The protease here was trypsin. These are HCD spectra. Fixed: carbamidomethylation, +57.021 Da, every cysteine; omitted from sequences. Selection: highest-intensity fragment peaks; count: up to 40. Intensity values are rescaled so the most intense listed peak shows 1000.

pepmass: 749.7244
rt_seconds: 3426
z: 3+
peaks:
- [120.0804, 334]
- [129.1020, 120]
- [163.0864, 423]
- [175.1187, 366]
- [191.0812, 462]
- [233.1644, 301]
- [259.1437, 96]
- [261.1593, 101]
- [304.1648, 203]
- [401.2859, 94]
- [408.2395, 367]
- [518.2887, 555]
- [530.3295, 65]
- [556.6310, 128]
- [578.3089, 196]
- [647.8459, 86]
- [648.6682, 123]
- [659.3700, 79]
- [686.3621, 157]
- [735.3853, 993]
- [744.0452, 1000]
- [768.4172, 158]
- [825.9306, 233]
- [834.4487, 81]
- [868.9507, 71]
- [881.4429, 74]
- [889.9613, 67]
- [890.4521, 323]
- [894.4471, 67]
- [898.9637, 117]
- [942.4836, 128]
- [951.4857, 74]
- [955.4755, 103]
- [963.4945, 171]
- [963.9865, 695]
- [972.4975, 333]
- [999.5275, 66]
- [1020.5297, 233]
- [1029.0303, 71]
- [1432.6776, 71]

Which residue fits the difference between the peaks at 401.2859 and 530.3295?
The spacing comes out at 129.0436. That corresponds to glutamate (E), residue mass 129.0426.

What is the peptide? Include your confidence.
[+43.0058]-FIFEDQIRPQDREELLR (prob. 0.99)

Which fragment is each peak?
175.12 -> y1 | 401.29 -> y3 | 530.33 -> y4 | 659.37 -> y5 | 408.24 -> y6^2+ | 578.31 -> y9^2+ | 834.45 -> y13^2+ | 898.96 -> y14^2+ | 972.50 -> y15^2+ | 648.67 -> y15^3+ | 1029.03 -> y16^2+ | 686.36 -> y16^3+ | 191.08 -> b1 | 304.16 -> b2 | 1432.68 -> b11 | 647.85 -> y10-NH3^2+ | 768.42 -> y12-NH3^2+ | 825.93 -> y13-NH3^2+ | 889.96 -> y14-H2O^2+ | 890.45 -> y14-NH3^2+ | 963.49 -> y15-H2O^2+ | 963.99 -> y15-NH3^2+ | 1020.53 -> y16-NH3^2+ | 163.09 -> a1 | 744.05 -> p-NH3^3+ | 233.16 -> int. IF-CO | 261.16 -> int. IF | 120.08 -> Imm-F